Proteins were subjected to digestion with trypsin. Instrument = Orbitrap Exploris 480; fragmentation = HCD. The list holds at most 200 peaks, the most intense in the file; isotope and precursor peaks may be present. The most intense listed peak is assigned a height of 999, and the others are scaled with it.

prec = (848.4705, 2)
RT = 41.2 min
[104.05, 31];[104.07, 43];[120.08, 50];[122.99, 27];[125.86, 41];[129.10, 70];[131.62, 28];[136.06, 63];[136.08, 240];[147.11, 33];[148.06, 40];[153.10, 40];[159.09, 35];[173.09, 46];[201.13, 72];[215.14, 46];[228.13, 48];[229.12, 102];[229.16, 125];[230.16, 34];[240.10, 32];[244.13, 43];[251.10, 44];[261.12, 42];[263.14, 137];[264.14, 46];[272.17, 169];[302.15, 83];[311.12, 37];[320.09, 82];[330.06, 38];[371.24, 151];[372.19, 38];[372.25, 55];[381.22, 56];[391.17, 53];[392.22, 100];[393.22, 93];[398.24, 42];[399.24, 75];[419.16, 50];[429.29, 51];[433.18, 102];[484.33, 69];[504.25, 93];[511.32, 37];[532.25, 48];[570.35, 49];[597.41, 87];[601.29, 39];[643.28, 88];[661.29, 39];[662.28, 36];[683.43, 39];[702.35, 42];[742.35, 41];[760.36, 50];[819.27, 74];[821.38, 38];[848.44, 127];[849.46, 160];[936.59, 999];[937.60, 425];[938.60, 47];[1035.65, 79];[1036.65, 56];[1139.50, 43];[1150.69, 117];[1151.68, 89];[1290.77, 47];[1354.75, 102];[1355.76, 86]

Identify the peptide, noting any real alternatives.
EVLGM[+15.9949]DVPLELIVPR [99%]

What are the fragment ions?
104.05 -> Imm-M; 201.13 -> a2; 229.12 -> b2; 272.17 -> y2; 320.09 -> internal GM[+15.9949]D; 371.24 -> y3; 372.25 -> y3 M+1; 381.22 -> b4-H2O; 419.16 -> internal GM[+15.9949]DV; 433.18 -> internal LGM[+15.9949]D; 484.33 -> y4; 597.41 -> y5; 643.28 -> b6-H2O; 661.29 -> b6; 742.35 -> b7-H2O; 760.36 -> b7; 936.59 -> y8; 937.60 -> y8 M+1; 938.60 -> y8 M+2; 1035.65 -> y9; 1036.65 -> y9 M+1; 1150.69 -> y10; 1354.75 -> y12; 1355.76 -> y12 M+1

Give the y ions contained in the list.
y2, y3, y4, y5, y8, y9, y10 and y12.

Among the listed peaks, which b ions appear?
b2, b6 and b7.

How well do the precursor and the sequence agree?
With a calculated m/z of 848.4711, the error comes to -0.7 ppm.

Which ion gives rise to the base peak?
mz=936.59; ion=y8; description=the last 8 residues (PLELIVPR), charge 1+